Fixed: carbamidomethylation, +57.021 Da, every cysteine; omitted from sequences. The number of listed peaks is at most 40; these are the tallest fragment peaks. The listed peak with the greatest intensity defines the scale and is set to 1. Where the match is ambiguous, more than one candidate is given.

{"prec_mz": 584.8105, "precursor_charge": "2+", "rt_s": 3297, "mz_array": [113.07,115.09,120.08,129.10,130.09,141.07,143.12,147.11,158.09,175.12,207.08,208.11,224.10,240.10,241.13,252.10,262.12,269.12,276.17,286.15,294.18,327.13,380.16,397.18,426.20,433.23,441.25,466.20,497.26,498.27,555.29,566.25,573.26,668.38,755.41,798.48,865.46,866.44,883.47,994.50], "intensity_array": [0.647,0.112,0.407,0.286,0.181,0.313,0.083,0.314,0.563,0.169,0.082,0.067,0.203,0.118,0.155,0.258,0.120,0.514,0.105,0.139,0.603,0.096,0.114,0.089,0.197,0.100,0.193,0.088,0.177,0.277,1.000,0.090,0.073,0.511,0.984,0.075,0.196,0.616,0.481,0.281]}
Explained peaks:
| m/z | ion |
|---|---|
| 147.11 | y1+ |
| 294.18 | y2+ |
| 441.25 | y3+ |
| 498.27 | y4+ |
| 555.29 | y5+ |
| 668.38 | y6+ |
| 755.41 | y7+ |
| 883.47 | y8+ |
| 286.15 | b2+ |
| 129.10 | y1-H2O+ |
| 130.09 | y1-NH3+ |
| 276.17 | y2-H2O+ |
| 865.46 | y8-H2O+ |
| 866.44 | y8-NH3+ |
| 433.23 | y8-H2O++ |
| 994.50 | y9-NH3+ |
| 497.26 | y9-H2O++ |
| 269.12 | b2-NH3+ |
| 397.18 | b3-NH3+ |
| 262.12 | int. GGF |
| 120.08 | imm F |
Leading candidate: R[Deamidated]QQSLGGFFK
Posterior probability: 99%
Mods: citrullination on R1
Formula: C53H81N15O15
Explained intensity: 68%
Bond coverage: 8 of 9
From protein: Breast carcinoma-amplified sequence 1 (BCAS1, O75363)
Residues: 549-558
Taxon: Homo sapiens
Precursor neutral mass: 1167.606 Da
Residues whose order the peaks leave open: R1-Q2

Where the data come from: Sample origin: Homo sapiens. Protein cleavage by trypsin. Fragmentation by HCD.